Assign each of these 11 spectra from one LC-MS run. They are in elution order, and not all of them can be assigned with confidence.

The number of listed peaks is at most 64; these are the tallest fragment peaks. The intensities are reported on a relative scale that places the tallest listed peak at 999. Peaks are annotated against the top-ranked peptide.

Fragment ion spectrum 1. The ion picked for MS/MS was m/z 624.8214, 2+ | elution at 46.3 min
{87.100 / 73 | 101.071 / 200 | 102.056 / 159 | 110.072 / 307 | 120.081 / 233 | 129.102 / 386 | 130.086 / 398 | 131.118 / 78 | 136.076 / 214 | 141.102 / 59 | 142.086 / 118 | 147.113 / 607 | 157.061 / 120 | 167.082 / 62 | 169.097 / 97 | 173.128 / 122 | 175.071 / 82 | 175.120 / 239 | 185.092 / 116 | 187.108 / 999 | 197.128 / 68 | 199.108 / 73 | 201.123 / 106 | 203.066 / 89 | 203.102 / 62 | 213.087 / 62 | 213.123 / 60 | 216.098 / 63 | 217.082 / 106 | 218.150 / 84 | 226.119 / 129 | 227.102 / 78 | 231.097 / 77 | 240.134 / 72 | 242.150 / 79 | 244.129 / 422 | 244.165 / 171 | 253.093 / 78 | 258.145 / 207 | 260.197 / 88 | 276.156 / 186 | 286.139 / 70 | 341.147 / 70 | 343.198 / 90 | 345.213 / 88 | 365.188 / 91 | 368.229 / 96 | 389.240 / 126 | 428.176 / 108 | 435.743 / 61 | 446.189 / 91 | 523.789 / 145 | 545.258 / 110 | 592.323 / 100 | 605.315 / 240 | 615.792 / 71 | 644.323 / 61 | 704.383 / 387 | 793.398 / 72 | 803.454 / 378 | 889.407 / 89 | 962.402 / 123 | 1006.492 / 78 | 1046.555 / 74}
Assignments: 102.056: immonium E, 129.102: y1-H2O+, 130.086: y1-NH3+, 147.113: y1+, 175.071: a2+, 203.066: b2+, 258.145: y2-H2O+, 276.156: y2+, 343.198: internal-GK(cm)V, 389.240: y3+, 428.176: b4-H2O+, 446.189: b4+, 523.789: y9++, 545.258: b5+, 605.315: y5+, 644.323: b6+, 704.383: y6+, 803.454: y7+
Putative peptide: SDGK(cm)VVSEIEK
Chance of being right: 75%

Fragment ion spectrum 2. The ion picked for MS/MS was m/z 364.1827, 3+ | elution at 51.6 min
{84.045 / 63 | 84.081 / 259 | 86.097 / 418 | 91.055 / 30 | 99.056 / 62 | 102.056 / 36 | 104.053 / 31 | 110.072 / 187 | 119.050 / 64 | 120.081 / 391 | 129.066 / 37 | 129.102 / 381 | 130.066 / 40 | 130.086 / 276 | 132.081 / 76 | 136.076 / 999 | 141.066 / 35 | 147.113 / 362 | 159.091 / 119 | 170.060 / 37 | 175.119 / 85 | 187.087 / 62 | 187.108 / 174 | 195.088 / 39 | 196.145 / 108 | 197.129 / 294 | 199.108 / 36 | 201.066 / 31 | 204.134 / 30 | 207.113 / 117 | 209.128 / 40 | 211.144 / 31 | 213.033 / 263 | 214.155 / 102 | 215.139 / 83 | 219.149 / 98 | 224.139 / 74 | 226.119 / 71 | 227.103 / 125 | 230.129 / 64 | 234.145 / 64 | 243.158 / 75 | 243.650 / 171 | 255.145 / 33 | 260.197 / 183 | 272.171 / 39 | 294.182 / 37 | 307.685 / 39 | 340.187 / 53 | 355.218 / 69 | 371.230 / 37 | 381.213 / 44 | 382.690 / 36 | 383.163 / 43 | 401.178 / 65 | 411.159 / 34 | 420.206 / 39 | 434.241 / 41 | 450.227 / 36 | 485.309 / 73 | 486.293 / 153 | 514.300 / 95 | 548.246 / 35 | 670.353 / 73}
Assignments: 84.081: immonium K-NH3, 86.097: immonium L/I, 110.072: immonium H, 129.102: y1-H2O+, 130.086: y1-NH3+, 136.076: immonium Y, 147.113: y1+, 159.091: immonium W, 207.113: a2+, 230.129: y4-NH3++, 260.197: y2+, 420.206: y7-NH3++, 670.353: y6+
Putative peptide: YAWGHDTLK
Chance of being right: 45%

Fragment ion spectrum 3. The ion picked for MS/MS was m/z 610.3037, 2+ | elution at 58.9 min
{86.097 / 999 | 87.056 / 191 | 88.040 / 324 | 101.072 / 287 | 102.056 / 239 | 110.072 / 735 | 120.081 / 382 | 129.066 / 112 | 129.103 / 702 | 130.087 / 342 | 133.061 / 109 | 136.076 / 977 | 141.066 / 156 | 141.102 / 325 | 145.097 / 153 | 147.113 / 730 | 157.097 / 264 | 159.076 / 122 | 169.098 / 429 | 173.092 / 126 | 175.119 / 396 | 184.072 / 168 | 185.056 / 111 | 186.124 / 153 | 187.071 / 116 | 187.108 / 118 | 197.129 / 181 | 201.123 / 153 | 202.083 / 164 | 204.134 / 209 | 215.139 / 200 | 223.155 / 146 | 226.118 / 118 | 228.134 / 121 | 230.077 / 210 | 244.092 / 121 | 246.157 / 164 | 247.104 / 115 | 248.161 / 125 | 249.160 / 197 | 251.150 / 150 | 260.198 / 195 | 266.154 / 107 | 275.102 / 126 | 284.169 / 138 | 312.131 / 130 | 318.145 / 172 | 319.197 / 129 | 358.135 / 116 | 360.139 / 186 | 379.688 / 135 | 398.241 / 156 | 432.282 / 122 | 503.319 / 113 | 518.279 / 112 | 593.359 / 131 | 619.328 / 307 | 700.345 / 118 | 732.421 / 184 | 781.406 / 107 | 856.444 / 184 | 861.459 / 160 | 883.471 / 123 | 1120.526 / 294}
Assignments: 86.097: immonium L/I, 87.056: a1+, 88.040: immonium D, 101.072: immonium Q, 102.056: immonium E, 129.103: y1-H2O+, 130.087: y1-NH3+, 147.113: y1+, 202.083: a2+, 230.077: b2+, 260.198: y2+, 358.135: b3+, 360.139: internal-TEE, 518.279: y4+, 619.328: y5+, 732.421: y6+, 861.459: y7+
Putative peptide: NDQEITEELK isolated at M+1
Chance of being right: 90%
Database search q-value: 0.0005 | Stretches of unproven order: N1-D2

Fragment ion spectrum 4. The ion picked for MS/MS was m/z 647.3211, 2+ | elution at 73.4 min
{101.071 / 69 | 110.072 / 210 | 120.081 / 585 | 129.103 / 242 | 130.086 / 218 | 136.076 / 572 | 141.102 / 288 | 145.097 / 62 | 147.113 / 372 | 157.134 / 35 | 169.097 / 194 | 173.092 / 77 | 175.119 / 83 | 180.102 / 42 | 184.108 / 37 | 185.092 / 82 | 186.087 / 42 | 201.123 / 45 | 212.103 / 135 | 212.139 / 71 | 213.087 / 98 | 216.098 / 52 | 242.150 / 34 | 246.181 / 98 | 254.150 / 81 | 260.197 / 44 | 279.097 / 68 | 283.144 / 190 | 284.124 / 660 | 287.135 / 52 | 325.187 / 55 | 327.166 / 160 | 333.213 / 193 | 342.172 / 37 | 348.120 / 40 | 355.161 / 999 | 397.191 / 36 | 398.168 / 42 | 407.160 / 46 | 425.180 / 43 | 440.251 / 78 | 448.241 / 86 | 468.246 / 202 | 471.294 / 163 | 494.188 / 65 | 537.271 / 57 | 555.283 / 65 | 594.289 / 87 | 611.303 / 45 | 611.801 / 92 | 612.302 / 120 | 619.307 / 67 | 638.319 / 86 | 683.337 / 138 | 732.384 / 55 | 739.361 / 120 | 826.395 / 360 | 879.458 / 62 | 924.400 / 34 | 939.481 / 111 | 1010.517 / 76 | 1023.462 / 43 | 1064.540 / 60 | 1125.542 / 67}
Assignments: 101.071: a1+, 120.081: immonium F, 175.119: y1+, 212.103: b2-H2O+, 213.087: b2-NH3+, 287.135: b3+, 398.168: b4-NH3+, 619.307: y5+, 638.319: precursor-H2O++, 732.384: y6+, 879.458: y7+, 1064.540: y9+
Putative peptide: QTGQFIEEVSR
Chance of being right: 75%
Lower-ranked matches: KNGDFDELDIK 5%
More than one sequence is compatible with the scan.

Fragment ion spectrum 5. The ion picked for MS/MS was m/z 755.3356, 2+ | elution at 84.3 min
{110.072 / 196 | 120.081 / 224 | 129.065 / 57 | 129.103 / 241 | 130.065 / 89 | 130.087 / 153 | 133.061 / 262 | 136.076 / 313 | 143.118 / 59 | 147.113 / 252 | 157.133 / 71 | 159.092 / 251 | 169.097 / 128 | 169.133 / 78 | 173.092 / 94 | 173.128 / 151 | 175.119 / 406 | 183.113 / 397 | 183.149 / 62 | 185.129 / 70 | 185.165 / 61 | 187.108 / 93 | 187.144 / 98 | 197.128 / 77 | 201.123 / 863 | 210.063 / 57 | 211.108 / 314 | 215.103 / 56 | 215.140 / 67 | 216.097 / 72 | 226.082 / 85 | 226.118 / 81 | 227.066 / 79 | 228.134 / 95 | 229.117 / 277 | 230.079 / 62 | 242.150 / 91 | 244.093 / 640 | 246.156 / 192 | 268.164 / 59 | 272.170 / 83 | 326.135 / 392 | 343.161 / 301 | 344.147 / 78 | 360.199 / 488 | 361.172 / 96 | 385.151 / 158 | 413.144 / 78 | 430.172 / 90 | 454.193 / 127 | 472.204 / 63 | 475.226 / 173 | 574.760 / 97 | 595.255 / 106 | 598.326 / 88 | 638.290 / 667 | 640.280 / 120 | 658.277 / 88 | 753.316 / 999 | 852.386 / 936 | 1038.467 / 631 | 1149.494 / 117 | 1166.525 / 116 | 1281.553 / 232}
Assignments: 136.076: immonium Y, 159.092: immonium W, 175.119: y1+, 187.108: internal-VD-CO, 201.123: a2+, 211.108: b2-H2O+, 215.103: internal-VD, 216.097: internal-DQ-CO, 229.117: b2+, 230.079: internal-N(deam)N, 244.093: internal-DQ, 246.156: y2+, 326.135: b3-H2O+, 343.161: internal-VDQ, 344.147: b3+, 360.199: y3+, 430.172: internal-DQW, 454.193: b4-H2O+, 472.204: b4+, 475.226: y4+, 574.760: y9-H2O++, 638.290: y5+, 753.316: y6+, 852.386: y7+, 1038.467: y8+, 1149.494: y9-NH3+, 1166.525: y9+, 1281.553: y10+
Putative peptide: EVDQWVDYN(deam)NAR
Chance of being right: 99%
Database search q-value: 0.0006 | Stretches of unproven order: E1-V2

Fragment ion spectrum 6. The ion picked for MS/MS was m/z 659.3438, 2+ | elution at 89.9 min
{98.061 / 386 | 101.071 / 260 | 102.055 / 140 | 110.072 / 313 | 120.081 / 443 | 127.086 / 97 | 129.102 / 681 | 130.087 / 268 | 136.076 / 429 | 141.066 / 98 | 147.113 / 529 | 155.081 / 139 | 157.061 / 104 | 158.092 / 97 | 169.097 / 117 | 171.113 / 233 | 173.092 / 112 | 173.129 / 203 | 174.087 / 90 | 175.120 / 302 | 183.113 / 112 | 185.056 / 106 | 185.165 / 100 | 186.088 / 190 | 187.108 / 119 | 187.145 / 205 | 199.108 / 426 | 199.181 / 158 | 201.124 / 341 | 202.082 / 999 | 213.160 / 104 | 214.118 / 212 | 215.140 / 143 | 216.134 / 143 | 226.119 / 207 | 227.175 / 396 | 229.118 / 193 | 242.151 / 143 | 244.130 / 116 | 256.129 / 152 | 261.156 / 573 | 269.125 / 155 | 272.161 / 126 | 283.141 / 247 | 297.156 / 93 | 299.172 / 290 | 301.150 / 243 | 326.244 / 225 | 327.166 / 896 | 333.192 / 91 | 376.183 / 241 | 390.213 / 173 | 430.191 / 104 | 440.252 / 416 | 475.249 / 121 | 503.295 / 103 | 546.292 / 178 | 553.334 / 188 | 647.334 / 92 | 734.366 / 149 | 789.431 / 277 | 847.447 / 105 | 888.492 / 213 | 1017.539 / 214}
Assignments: 101.071: immonium Q, 102.055: immonium E, 129.102: y1-H2O+, 130.087: y1-NH3+, 147.113: y1+, 174.087: a2+, 185.056: b2-NH3+, 202.082: b2+, 283.141: b3-H2O+, 299.172: internal-QLG, 301.150: b3+, 333.192: y2+, 390.213: y3+, 430.191: b4+, 503.295: y4+, 789.431: y7+, 888.492: y8+, 1017.539: y9+
Putative peptide: SNVEVGTQLGWK
Chance of being right: 99%
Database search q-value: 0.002 | Stretches of unproven order: S1-N2, G6-Q8

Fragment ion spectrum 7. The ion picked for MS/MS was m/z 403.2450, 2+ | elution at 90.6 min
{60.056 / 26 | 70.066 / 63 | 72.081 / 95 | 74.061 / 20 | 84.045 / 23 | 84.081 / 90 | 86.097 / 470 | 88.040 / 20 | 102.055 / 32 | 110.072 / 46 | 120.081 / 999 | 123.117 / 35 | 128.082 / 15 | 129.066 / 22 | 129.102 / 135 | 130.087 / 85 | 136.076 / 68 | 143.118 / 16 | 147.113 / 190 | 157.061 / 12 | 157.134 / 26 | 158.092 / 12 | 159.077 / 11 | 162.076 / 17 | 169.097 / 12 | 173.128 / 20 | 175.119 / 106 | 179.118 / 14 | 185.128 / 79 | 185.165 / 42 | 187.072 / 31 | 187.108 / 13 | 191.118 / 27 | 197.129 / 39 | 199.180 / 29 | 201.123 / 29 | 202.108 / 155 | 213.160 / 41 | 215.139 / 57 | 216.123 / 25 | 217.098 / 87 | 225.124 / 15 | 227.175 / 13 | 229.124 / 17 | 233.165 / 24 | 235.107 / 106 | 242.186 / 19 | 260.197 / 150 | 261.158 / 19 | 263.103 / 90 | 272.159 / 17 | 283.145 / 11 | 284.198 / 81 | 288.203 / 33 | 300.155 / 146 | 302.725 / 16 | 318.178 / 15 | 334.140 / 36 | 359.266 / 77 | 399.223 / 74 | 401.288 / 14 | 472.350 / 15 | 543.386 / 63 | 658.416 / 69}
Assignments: 72.081: immonium V, 84.081: immonium K-NH3, 86.097: immonium L/I, 120.081: immonium F, 129.102: y1-H2O+, 130.087: y1-NH3+, 147.113: y1+, 157.134: internal-AI-CO, 159.077: internal-N(deam)A-CO, 185.128: internal-AI, 185.165: internal-IV-CO, 187.072: internal-N(deam)A, 213.160: internal-IV, 235.107: a2+, 242.186: y2-H2O+, 260.197: y2+, 263.103: b2+, 284.198: internal-AIV, 300.155: internal-N(deam)AI, 334.140: b3+, 359.266: y3+, 399.223: internal-N(deam)AIV, 472.350: y4+, 543.386: y5+, 658.416: y6+
Putative peptide: FN(deam)AIVLK
Chance of being right: 99%
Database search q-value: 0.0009 | Stretches of unproven order: none

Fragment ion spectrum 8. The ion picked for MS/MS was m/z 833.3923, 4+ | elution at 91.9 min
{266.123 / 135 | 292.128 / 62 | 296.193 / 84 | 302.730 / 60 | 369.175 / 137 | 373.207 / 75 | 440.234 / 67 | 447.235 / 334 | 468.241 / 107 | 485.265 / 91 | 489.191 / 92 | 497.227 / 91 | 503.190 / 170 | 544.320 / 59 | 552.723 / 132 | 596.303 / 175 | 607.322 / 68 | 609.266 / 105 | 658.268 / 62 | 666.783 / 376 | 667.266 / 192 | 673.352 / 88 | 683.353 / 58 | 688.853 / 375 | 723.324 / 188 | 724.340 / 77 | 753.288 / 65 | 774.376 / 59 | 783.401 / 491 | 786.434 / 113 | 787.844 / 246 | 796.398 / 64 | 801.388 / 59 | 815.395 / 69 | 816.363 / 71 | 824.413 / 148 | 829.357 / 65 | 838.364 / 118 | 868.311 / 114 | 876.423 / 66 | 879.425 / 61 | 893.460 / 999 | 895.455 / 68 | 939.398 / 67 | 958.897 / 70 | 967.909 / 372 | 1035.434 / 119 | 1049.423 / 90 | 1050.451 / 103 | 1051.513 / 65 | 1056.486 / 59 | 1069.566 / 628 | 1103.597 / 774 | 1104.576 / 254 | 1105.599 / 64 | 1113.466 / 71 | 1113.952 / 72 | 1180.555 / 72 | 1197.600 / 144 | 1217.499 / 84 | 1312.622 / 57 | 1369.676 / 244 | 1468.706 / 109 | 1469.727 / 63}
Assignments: 266.123: b2+, 292.128: internal-YQ, 440.234: y3+, 447.235: y7++, 503.190: b9++, 552.723: b10++, 607.322: y10-H2O++, 609.266: b11++, 658.268: b12-NH3++, 666.783: b12++, 688.853: y11-H2O++, 723.324: b13++, 753.288: b7+, 787.844: b14++, 796.398: y6+, 829.357: b15-H2O++, 838.364: b15++, 868.311: b8+, 876.423: y7-NH3+, 893.460: y7+, 939.398: b17++, 958.897: b18-H2O++, 967.909: b18++, 1049.423: b19++, 1056.486: y18++, 1103.597: y9+, 1113.466: b20++
Putative peptide: HQGNNSDDHVIDIETSDGYQPIPENIHQR isolated at M+2
Chance of being right: 99%
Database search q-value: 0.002 | Stretches of unproven order: H1-Q2, G3-D7, S16-D17, P21-I22, E24-I26, H27-R29

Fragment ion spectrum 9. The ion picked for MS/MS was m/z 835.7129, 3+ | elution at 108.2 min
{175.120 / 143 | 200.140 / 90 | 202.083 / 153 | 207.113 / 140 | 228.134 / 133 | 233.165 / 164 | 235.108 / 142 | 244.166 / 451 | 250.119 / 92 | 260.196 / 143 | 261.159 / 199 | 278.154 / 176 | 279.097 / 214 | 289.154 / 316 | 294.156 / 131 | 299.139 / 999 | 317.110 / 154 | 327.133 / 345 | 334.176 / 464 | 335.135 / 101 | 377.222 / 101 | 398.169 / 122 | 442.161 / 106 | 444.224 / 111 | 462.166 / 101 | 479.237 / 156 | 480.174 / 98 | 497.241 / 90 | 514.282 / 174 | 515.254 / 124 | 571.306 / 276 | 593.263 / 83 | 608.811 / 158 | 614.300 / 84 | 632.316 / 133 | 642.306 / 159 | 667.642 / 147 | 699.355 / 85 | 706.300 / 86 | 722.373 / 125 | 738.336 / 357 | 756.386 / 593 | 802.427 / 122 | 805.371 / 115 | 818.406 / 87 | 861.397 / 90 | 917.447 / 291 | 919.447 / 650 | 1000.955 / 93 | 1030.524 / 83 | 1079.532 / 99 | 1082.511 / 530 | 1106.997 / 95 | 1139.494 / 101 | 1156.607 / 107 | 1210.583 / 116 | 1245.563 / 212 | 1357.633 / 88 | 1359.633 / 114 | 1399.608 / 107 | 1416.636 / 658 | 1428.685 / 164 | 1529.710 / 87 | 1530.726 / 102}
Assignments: 278.154: y2+, 294.156: internal-GHV, 317.110: internal-DSN, 334.176: b3+, 335.135: internal-GNY, 377.222: y3+, 398.169: internal-AYY, 442.161: internal-YYD, 480.174: internal-YDSN, 497.241: b4+, 514.282: y4+, 571.306: y5+, 699.355: y6+, 756.386: y7+, 919.447: y8+, 1082.511: y9+, 1245.563: y10+, 1359.633: y11+, 1399.608: y12-NH3+, 1416.636: y12+, 1529.710: y13+, 1530.726: y13+ iso1
Putative peptide: VAYYYDSNIGNYYYGQGHVMK
Chance of being right: 99%
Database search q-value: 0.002 | Stretches of unproven order: V1-Y3, Y5-N8, M20-K21

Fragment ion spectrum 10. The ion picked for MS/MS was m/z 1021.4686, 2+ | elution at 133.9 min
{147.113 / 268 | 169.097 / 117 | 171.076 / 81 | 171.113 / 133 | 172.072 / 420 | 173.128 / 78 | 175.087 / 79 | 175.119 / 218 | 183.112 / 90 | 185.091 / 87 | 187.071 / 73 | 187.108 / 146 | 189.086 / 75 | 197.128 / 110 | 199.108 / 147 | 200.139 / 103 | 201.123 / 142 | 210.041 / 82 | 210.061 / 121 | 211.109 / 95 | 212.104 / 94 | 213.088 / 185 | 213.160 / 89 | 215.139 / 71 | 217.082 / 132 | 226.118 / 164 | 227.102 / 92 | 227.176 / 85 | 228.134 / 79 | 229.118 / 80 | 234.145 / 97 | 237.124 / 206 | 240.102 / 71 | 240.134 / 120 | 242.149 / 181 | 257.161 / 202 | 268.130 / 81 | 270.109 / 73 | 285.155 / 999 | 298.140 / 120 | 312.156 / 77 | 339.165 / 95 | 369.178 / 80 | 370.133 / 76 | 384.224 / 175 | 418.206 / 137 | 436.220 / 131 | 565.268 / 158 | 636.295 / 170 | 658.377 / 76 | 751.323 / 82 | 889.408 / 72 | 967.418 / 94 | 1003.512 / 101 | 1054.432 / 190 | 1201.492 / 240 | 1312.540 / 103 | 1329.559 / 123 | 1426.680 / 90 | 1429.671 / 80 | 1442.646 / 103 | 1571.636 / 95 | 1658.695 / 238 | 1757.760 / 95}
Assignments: 147.113: y1+, 169.097: internal-VS-H2O, 171.113: internal-GL, 172.072: b2+, 187.071: internal-DA, 187.108: internal-VS, 189.086: internal-SE-CO, 213.160: internal-LV, 217.082: internal-SE, 234.145: y2+, 242.149: internal-IQ, 257.161: a3+, 268.130: b3-NH3+, 285.155: b3+, 384.224: b4+, 418.206: y3-H2O+, 436.220: y3+, 565.268: y4+, 636.295: y5+, 751.323: y6+, 1054.432: y9+, 1201.492: y10+, 1312.540: y11-NH3+, 1329.559: y11+, 1442.646: y12+, 1658.695: y14+, 1757.760: y15+
Putative peptide: NGLVSEIQFSSEDAEW(ox)SK
Chance of being right: 90%
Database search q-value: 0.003 | Stretches of unproven order: N1-G2, S5-E6, S10-E12

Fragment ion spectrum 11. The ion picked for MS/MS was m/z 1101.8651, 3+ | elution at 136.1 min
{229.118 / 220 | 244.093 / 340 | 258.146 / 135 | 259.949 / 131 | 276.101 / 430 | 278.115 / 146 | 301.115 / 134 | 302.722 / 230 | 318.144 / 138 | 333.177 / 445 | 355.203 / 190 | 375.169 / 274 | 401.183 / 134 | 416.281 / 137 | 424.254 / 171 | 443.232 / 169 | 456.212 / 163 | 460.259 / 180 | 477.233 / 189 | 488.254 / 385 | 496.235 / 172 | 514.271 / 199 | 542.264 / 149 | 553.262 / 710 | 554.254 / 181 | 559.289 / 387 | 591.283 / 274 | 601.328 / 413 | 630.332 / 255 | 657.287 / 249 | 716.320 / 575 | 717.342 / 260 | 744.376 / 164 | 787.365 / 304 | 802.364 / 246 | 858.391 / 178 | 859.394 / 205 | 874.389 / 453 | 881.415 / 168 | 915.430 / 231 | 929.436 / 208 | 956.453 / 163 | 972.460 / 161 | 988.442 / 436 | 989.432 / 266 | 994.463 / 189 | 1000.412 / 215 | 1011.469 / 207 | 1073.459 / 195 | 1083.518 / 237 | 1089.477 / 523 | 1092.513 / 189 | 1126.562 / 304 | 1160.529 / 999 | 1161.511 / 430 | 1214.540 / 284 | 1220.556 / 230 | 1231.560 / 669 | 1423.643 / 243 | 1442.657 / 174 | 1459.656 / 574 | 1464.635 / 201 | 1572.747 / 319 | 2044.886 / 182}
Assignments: 229.118: internal-ID, 244.093: internal-NE, 258.146: y2-H2O+, 276.101: b3+, 278.115: internal-YN, 301.115: internal-NEG, 333.177: y3+, 375.169: b4+, 424.254: b5-CH4SO+, 460.259: a5+, 488.254: b5+, 496.235: y4+, 553.262: y5+, 559.289: b6+, 630.332: b7+, 716.320: y6+, 744.376: b8+, 787.365: y7+, 874.389: y8+, 929.436: b10+, 988.442: y9+, 1089.477: y10+, 1160.529: y11+, 1214.540: y12-NH3+, 1231.560: y12+, 1442.657: y14-NH3+, 1459.656: y14+, 1572.747: y15+
Putative peptide: GAM(ox)VLAANQGPIYNEGQIDLAATNSAYGYGEK isolated at M+1
Chance of being right: 98%
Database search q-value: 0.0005 | Stretches of unproven order: G1-M3, Q9-G10, P11-Q17, D19-L20, G30-K32

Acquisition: The study covers Caenorhabditis elegans and Homo sapiens. Enzymatic digestion was performed using trypsin. Fragmentation: HCD; instrument: Q Exactive HF.